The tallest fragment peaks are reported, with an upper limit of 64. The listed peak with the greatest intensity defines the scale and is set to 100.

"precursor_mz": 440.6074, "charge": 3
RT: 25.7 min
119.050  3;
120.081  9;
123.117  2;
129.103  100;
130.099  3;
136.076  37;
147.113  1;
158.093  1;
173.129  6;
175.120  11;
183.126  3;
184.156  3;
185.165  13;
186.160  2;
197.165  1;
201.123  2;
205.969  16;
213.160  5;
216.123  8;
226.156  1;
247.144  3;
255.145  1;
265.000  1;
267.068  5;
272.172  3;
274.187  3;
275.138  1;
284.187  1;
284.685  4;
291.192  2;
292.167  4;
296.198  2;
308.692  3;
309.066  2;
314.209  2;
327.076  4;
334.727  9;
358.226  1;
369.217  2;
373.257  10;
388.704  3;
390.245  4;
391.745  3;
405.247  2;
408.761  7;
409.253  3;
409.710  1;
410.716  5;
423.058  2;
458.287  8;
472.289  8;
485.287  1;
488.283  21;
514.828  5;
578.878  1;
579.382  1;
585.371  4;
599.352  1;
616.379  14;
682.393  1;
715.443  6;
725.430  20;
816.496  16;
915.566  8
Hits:
1. YKIVTVKDVVR | 99%
Formula: C61H106N16O16
Monoisotopic mass: 1318.7973 Da
Share of listed intensity explained: 36%
Cleavages seen: 10 of 10
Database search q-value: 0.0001
Protein: DNA-directed RNA polymerase subunit Rpo7 (rpo7, Q8U439)
Neutral mass: 1318.800 Da
Identified fragments:
mz,ion
136.076,immonium Y
488.283,y4
816.496,y7
616.379,y5
175.120,y1
373.257,y3
458.287,y8^2+
915.566,y8
715.443,y6
514.828,y9^2+
292.167,b2
274.187,y2
308.692,y5^2+
296.198,int IVT-H2O
405.247,b3
314.209,int IVT
579.382,y10^2+ iso1
358.226,y6^2+
578.878,y10^2+
599.352,y5-NH3
275.138,b2-NH3
158.093,y1-NH3

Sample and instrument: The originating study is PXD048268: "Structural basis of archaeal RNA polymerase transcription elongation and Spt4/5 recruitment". Sample from Pyrococcus furiosus. Recorded for this sample: material: His-tag affinity eluate from cell lysate; genotype: His-tagged rpoD (RNA polymerase subunit D); treatment: pulldown bait: His-tagged RNA polymerase; time: 12 hours growth; medium: half-strength SME with yeast extract, peptone, pyruvate; setting: 95 °C, anaerobic. Proteins were subjected to digestion with trypsin. The instrument was Q Exactive HF.